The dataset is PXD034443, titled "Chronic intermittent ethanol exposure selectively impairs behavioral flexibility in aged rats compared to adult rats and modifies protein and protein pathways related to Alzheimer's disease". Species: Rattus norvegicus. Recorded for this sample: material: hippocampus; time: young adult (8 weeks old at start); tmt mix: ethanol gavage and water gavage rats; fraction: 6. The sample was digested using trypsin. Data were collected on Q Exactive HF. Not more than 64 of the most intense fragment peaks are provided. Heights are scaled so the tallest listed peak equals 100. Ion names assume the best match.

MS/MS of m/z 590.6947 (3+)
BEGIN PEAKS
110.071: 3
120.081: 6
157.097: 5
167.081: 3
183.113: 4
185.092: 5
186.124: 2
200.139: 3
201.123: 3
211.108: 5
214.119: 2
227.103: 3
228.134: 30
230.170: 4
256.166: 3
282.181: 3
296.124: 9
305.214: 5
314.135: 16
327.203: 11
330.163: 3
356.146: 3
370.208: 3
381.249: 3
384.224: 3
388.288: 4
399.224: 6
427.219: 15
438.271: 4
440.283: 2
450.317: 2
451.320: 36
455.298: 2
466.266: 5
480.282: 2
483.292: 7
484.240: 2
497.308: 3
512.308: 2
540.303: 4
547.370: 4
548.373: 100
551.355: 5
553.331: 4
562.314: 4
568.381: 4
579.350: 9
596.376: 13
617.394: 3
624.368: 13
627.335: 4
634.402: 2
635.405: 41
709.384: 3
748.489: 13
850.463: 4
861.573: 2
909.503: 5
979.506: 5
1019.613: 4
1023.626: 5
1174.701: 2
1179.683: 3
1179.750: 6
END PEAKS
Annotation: {"y1": 451.32, "y2": 548.37, "y3": 635.41, "y4": 748.49, "y5": 861.57, "y8": 1174.70, "b2": 228.13, "b3": 327.20, "b5": 483.29, "b6": 596.38, "b9": 909.50, "y3-H2O": 617.39, "b2-NH3": 211.11, "b5-NH3": 466.27, "b6-NH3": 579.35, "a2": 200.14, "a5": 455.30, "a6": 568.38, "internal VG": 157.10, "internal PS-H2O": 167.08, "internal IS-H2O": 183.11, "internal PS": 185.09, "internal NV-CO": 186.12, "internal IS": 201.12, "internal NV": 214.12, "internal VVG": 256.17, "internal PSE-H2O": 296.12, "internal PSE": 314.14, "internal SEI": 330.16, "internal NVVG": 370.21, "internal IPSE": 427.22, "internal PSEII": 540.30, "internal PSEIIS": 627.34, "whole tag": 305.21}
Peptide candidates:
  LNVVGIPSEIISPK(+304.21): 0.98
Modified residues: a TMTpro tag on K14; Chemical formula: C75[13C]7H141N17[15N]2O23; Calculated mass: 1769.0623 Da; Precursor mass error: -0.0 ppm; Bonds covered: 9 of 13; Protein: Pyruvate dehydrogenase phosphatase regulatory subunit, mitochondrial (Pdpr, A0A8I5ZQQ3); Protein positions: 196-209; Taxon: Rattus norvegicus; Residues whose order the peaks leave open: L1-N2, V4-G5, P7-E9